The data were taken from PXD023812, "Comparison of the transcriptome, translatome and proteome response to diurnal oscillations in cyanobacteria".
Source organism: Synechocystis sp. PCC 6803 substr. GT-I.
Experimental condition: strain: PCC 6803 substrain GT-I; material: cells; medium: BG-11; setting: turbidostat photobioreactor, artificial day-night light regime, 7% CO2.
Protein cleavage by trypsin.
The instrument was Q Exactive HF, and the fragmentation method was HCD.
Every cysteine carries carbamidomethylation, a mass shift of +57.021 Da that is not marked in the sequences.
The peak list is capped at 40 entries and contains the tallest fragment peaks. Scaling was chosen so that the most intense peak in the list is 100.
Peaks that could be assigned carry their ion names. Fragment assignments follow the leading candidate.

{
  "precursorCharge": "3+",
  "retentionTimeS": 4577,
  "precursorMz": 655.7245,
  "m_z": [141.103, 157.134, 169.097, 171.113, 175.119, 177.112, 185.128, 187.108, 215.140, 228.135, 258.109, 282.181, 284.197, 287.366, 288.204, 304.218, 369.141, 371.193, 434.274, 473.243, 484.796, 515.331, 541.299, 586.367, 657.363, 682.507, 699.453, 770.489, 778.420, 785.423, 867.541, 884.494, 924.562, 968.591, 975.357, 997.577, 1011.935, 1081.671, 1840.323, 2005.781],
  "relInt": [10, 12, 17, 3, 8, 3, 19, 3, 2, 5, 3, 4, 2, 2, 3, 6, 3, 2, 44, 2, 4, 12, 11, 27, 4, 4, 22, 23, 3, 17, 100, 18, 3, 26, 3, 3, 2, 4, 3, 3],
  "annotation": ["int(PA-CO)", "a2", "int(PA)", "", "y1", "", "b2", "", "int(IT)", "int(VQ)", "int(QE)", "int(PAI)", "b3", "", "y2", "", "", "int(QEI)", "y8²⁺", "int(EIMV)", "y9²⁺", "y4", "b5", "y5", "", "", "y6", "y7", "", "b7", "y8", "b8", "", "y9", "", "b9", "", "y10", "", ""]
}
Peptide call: ALVQEIMVITPAIANLIR
ID confidence: 99%
Modified residues: none
Monoisotopic mass: 1964.1493 Da
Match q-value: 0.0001
Species: Synechocystis sp.
Measured neutral mass: 1964.152 Da